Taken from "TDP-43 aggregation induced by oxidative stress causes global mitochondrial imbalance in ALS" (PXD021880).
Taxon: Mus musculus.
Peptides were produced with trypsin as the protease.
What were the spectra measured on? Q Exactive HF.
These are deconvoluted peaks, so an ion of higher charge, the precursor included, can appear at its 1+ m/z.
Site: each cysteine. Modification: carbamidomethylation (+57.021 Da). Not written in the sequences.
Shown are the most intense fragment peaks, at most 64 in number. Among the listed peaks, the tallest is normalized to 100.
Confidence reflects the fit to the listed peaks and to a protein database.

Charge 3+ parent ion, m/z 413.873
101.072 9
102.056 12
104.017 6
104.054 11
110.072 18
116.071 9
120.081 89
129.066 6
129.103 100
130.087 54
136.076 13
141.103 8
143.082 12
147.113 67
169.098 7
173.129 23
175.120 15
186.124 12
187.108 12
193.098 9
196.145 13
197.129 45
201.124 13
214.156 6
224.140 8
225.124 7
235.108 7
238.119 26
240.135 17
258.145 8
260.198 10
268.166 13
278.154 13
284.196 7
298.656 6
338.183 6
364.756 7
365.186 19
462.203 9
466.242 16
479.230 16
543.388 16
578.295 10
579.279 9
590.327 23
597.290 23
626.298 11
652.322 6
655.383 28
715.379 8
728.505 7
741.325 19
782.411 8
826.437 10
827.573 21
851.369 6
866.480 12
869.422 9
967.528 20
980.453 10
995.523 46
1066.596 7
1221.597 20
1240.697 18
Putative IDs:
  QLEKDFNSMK 0.99
Mods: none; Formula: C53H86N14O18S; Calculated mass: 1238.5965 Da; Explained intensity: 45%; Bond coverage: 7 of 9; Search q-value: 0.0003; Source protein: Large ribosomal subunit protein uL3 (Rpl3, P27659); Organism: Mus musculus
Peak annotations:
| m/z | ion |
|---|---|
| 147.113 | y1 |
| 278.154 | y2 |
| 365.186 | y3 |
| 479.230 | y4 |
| 626.298 | y5 |
| 741.325 | y6 |
| 869.422 | y7 |
| 129.103 | y1-H2O |
| 130.087 | y1-NH3 |
| 462.203 | y4-NH3 |
| 980.453 | y8-H2O |
| 224.140 | b2-H2O |
| 225.124 | b2-NH3 |
| 597.290 | b5-NH3 |
| 298.656 | b5-H2O²⁺ |
| 101.072 | a1 |
| 214.156 | a2 |
| 102.056 | imm(E) |
| 104.054 | imm(M) |
| 120.081 | imm(F) |